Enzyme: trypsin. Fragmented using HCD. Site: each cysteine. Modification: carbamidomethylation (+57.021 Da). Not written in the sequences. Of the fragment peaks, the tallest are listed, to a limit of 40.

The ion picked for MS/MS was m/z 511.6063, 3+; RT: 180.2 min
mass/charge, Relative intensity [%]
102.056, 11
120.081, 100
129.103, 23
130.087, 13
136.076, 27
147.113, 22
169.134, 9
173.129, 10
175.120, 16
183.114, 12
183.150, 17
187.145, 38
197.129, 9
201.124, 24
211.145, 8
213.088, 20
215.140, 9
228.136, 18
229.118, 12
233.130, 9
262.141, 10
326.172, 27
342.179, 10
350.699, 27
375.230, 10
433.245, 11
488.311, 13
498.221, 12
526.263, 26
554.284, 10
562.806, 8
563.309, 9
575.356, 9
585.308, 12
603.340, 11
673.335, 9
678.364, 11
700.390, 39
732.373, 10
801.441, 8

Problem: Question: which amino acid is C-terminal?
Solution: Lysine, i.e. K.

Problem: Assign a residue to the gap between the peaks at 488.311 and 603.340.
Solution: For a gap of 115.029, the match is aspartate (D), with residue mass 115.027.

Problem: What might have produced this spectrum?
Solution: LNYPPFTPDILDK (0.99)

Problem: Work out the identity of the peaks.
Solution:
- y1, 147.11
- y2, 262.14
- y3, 375.23
- y4, 488.31
- y5, 603.34
- y6, 700.39
- y6²⁺, 350.70
- y7, 801.44
- b2, 228.14
- b5, 585.31
- b6, 732.37
- y1-H2O, 129.10
- y1-NH3, 130.09
- y10-H2O²⁺, 562.81
- internal DI-CO, 201.12
- internal PD, 213.09
- internal DI, 229.12
- internal PDI, 326.17
- internal PDILD, 554.28
- imm F, 120.08
- imm Y, 136.08
- y10-H2O²⁺+i, 563.31

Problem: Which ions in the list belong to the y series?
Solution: y1, y2, y3, y4, y5, y6 and y7.

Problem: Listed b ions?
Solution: b2, b5 and b6.

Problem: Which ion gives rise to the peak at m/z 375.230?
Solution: That's y3 at m/z 375.230, in other words the last 3 residues (LDK), charge 1+.

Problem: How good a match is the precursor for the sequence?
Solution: A theoretical m/z of 511.6047 puts the error at +3.1 ppm.